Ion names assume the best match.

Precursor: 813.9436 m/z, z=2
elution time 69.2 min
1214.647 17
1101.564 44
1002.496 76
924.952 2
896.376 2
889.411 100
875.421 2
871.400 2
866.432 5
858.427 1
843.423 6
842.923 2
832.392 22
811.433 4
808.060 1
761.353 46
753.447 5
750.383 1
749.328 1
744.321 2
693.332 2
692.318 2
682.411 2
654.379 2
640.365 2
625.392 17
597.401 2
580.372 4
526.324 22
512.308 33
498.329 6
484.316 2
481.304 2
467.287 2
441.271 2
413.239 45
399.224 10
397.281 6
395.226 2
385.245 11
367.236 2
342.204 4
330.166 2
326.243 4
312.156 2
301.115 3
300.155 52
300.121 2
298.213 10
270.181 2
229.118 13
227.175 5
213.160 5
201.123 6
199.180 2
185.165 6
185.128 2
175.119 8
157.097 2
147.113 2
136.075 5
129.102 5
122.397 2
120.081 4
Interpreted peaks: 175.12 y1, 761.35 y7, 832.39 y8, 889.41 y9, 1002.50 y10, 1101.56 y11, 1214.65 y12, 229.12 b2, 300.16 b3, 413.24 b4, 526.32 b5, 625.39 b6, 744.32 y7-NH3, 871.40 y9-H2O, 395.23 b4-H2O, 201.12 a2, 385.25 a4, 498.33 a5, 597.40 a6, 185.13 int(AL), 185.17 int(LV-CO), 199.18 int(LL-CO), 213.16 int(LV), 227.18 int(LL), 270.18 int(VIG), 298.21 int(ALL), 326.24 int(LLV), 397.28 int(ALLV)
Putative peptide: IDALLVIGAPNSSNSR, 0.99
Modifications: none | Molecular formula: C69H119N21O24 | Calculated monoisotopic mass: 1625.8737 Da | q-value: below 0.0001 | Protein: 4-hydroxy-3-methylbut-2-enyl diphosphate reductase (ispH, A1B842) | Taxon: Paracoccus denitrificans

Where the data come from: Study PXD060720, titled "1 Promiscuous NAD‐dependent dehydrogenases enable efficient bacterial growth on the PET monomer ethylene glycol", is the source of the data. The sample was prepared from Paracoccus denitrificans SD1. Sample conditions: material: cells. Digest: trypsin. Fragment spectra were generated by HCD and measured on Orbitrap Exploris 480.